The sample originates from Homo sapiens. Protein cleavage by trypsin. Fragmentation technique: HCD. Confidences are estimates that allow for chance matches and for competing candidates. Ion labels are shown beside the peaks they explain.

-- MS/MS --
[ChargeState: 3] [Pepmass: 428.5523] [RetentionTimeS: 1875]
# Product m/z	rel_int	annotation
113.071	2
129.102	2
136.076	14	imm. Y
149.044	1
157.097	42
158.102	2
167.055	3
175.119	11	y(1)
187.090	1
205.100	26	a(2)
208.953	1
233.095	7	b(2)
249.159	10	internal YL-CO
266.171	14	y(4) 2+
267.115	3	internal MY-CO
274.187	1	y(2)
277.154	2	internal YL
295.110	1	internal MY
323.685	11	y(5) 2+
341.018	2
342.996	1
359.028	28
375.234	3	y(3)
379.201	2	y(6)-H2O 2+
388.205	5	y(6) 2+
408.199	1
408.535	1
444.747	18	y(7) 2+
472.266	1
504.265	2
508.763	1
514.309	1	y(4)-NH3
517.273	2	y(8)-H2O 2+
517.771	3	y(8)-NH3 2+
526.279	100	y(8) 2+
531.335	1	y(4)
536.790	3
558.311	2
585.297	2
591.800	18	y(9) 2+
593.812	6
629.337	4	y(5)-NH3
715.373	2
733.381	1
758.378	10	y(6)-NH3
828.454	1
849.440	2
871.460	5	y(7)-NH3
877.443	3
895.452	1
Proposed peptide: TMYLEDRTVR
Posterior probability: 99%
Formula: C54H90N16O18S | Theoretical neutral mass: 1282.6340 Da | Mass error: +0.9 ppm | Cleavages seen: 9 of 9 | Neutral mass: 1282.635 Da